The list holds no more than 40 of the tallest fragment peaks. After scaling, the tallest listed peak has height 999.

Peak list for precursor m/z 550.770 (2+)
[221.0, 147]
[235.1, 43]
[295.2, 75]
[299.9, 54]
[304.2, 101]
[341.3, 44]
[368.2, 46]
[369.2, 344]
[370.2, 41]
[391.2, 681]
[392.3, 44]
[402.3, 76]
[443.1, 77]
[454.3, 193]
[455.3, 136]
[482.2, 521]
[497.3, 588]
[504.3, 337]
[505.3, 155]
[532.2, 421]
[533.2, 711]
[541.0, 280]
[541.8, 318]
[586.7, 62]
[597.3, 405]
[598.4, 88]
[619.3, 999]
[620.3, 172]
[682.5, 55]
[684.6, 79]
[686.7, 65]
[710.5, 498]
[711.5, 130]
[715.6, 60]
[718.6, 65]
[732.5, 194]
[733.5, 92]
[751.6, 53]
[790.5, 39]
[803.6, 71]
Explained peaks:
- 304.2: y2 +ER
- 391.2: y3 +S
- 504.3: y4 +I
- 619.3: y5 +D
- 732.5: y6 +L
- 803.6: y7 +A
- 402.3: y7(2+)
- 369.2: b3 +[-17.0265]-QWA
- 482.2: b4 +L
- 597.3: b5 +D
- 710.5: b6 +I
- 454.3: a4
- 541.8: p-18(2+)
- 370.2: b3 13C
- 392.3: y3 13C
- 505.3: y4 13C
- 598.4: b5 13C
- 620.3: y5 13C
- 711.5: b6 13C
- 733.5: y6 13C
Rank 1: [-17.0265]-QWALDISER
Certainty: near certain, 99%
Monoisotopic mass: 1099.5298 Da; Backbone bonds with an ion: 6 of 8; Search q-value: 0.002; Measured neutral mass: 1099.525 Da

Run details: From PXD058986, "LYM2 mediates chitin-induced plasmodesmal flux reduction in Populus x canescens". Sample organism: Populus tremula x Populus alba. Sample details: strain: INRA 717-1B4; material: leaf; extract: chitin bead affinity pull-down, SDS-PAGE gel slice in-gel tryptic digest. Enzyme: trypsin. MS instrument: LTQ Orbitrap Velos. Low-resolution MS/MS; allow 0.5 m/z on fragment masses.